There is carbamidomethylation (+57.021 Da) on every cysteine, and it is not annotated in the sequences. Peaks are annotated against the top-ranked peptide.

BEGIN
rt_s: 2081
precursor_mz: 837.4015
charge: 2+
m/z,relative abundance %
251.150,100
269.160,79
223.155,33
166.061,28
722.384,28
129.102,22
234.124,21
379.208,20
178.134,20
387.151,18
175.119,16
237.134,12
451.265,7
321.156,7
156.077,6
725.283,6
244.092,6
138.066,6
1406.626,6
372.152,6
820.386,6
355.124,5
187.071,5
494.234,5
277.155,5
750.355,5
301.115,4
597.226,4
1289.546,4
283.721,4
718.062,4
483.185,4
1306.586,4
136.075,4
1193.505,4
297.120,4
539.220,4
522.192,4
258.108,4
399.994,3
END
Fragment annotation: y2 at 269.160, b2 at 251.150, b3 at 379.208, b4 at 494.234, b6 at 750.355, b12 at 1306.586, y13-17 at 1406.626, b12-17 at 1289.546, a2 at 223.155, VH internal at 237.134, QD internal at 244.092, GQD internal at 301.115, QDQ internal at 372.152
Interpretation: LHQDQQGQDNAAVHL (prob. 90%)
Modifications: none | Elemental formula: C69H108N24O25 | Monoisotopic mass: 1672.7917 Da | Precursor mass error: -2.0 ppm | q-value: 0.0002 | Cleavage: one end was not made by the enzyme | Order taken from the database: L1-H2, G7-A12, H14-L15

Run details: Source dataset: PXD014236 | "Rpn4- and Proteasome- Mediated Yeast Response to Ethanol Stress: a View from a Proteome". Source species: Saccharomyces cerevisiae. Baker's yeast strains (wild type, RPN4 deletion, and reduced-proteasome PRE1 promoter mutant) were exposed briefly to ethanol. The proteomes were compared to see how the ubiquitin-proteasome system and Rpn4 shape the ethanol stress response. Cells lysed by sonication in ProteaseMAX, reduced, alkylated, trypsin digested, desalted on Oasis HLB. Nano LC C18 (120 min gradient) on Q Exactive HF, DDA top 15. Conditions of this sample: medium: YPD. Digested with trypsin. Spectrometer: Q Exactive HF.